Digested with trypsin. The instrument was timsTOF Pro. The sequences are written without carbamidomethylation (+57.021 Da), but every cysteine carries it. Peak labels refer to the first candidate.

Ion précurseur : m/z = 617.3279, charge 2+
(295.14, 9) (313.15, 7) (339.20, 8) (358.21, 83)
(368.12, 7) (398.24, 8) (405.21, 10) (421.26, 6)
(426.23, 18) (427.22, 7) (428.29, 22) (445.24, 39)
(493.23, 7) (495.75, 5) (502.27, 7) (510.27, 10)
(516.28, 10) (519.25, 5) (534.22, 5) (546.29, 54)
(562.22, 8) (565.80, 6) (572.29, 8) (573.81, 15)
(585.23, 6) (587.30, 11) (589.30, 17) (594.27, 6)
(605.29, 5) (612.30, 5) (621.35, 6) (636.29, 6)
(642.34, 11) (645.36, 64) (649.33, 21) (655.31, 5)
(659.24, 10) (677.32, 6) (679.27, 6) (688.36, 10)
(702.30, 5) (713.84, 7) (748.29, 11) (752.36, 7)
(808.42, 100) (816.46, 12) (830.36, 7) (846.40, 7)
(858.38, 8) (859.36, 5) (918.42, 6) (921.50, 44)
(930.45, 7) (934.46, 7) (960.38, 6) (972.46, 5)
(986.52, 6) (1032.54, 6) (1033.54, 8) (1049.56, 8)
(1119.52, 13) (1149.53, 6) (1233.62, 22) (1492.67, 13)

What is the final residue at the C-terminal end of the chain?
Lysine (K).

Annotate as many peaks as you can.
808.42,y8
358.21,y4
645.36,y7
546.29,y6
921.50,y9
445.24,y5
426.23,b4
589.30,b5
573.81,y11++
688.36,b6
516.28,y10-H2O++
405.21,internal QLY
295.14,b3-H2O
1049.56,y10
339.20,internal PQL
398.24,a4
502.27,internal PQLY
313.15,b3
1032.54,y10-NH3

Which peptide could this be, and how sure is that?
SPQLYVTSPGGK
Probability: 99%
Next best: nothing close

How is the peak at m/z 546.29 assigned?
For m/z 546.29, the assignment is y6: the last 6 residues (TSPGGK), charge 1+.

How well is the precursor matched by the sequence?
The m/z should be 617.3273 in theory, so the error is +0.9 ppm.